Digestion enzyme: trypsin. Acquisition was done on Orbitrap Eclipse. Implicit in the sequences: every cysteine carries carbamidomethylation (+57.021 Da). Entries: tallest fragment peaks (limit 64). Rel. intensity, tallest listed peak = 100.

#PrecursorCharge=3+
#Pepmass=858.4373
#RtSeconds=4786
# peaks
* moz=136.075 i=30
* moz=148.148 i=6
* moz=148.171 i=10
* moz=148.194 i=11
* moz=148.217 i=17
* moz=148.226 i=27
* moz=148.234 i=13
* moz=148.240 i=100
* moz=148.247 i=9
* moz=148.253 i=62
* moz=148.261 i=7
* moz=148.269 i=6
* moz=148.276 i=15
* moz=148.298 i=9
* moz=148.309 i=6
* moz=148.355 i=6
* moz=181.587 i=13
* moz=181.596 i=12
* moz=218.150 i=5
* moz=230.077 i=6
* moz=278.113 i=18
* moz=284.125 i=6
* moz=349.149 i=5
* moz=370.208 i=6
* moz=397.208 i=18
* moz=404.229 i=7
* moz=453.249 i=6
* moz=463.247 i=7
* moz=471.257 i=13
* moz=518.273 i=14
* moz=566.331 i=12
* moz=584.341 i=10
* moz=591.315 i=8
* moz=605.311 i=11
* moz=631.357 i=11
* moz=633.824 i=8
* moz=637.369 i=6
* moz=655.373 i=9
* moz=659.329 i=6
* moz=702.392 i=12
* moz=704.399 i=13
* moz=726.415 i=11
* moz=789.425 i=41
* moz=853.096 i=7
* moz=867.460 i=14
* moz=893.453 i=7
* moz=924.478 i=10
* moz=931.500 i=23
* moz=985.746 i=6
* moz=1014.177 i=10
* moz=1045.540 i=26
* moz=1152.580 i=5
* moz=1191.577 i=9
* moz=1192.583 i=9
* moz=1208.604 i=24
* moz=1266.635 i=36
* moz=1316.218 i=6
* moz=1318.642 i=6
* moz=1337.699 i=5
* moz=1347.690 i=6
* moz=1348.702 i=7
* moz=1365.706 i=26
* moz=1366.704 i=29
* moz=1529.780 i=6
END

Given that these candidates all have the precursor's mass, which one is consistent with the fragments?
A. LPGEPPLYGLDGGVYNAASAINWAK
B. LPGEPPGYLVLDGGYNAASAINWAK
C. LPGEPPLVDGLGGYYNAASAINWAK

Answer A: LPGEPPLYGLDGGVYNAASAINWAK. A count of matched b and y ions gives 16 for A, 13 for B and 13 for C.

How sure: 98%
Marked peaks: imm Y at 136.075, y2 at 218.150, internal-DGG at 230.077, internal-PGE at 284.125, internal-YNA at 349.149, b4 at 397.208, y3 at 404.229, internal-PPLY at 471.257, y4 at 518.273, b6 at 591.315, y5 at 631.357, y6 at 702.392, b7 at 704.399, y7 at 789.425, b8 at 867.460, b9 at 924.478, y9 at 931.500, y10 at 1045.540, y11-NH3 at 1191.577, y11-NH3 iso1 at 1192.583, y11 at 1208.604, b13 at 1266.635, b14-H2O at 1347.690, b14-H2O iso1 at 1348.702, b14 at 1365.706, b14 iso1 at 1366.704